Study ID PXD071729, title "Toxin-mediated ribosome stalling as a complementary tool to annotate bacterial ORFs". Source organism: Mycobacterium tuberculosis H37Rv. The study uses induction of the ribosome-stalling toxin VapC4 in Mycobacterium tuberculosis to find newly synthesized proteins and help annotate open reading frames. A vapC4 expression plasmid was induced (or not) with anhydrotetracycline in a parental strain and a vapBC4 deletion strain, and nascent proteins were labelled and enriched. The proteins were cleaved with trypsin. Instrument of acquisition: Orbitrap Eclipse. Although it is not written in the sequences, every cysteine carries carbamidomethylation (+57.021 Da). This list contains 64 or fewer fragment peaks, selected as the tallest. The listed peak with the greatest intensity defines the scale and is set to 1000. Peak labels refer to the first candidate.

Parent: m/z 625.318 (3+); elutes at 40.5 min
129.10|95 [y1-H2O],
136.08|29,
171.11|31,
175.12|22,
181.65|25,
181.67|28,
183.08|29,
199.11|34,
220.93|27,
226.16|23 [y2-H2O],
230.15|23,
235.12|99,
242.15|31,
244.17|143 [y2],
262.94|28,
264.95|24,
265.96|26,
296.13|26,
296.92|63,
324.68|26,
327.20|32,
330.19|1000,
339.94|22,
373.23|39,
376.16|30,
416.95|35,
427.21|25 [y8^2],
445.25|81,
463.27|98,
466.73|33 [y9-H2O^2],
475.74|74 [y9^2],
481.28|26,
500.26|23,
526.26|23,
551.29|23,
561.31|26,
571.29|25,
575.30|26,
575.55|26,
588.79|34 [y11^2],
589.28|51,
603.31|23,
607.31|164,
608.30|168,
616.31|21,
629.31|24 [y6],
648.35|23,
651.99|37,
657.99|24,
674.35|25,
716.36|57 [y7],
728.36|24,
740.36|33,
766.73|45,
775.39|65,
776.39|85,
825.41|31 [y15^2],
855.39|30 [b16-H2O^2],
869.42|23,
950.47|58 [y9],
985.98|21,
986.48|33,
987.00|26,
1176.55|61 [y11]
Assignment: HSPTFKPEPHSAANEPK
Chance of being right: 0.80